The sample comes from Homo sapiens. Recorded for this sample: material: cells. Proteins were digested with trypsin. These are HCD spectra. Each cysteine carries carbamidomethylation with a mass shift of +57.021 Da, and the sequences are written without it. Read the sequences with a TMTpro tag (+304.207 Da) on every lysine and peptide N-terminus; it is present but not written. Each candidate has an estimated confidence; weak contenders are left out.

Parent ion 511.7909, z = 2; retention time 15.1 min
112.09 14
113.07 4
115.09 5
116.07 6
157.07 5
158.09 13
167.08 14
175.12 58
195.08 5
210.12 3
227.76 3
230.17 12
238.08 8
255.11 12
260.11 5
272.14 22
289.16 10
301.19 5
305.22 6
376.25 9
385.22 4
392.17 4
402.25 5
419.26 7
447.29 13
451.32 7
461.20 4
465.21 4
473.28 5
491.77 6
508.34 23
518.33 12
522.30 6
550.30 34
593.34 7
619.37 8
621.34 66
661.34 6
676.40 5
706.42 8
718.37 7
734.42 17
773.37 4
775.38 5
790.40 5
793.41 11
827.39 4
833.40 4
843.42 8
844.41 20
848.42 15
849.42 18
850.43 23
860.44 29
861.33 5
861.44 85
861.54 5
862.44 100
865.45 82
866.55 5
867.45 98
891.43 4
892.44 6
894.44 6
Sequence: GGMAINR (confidence 0.99)
Modified residues: only the fixed ones
Formula: C36[13C]7H76N12[15N]2O12S
Bonds covered: 6 of 6
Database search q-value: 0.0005
Taxon: Homo sapiens
Stretches of unproven order: none
Annotation: y1 at 175.12; y2 at 289.16; y3 at 402.25; y4 at 473.28; y6 at 661.34; b2 at 419.26; b3 at 550.30; b4 at 621.34; b5 at 734.42; y1-17 at 158.09; y2-17 at 272.14; y3-17 at 385.22; a3 at 522.30; a4 at 593.34; a5 at 706.42; internal GMA at 260.11; R-17 immonium at 112.09; cleaved tag at 305.22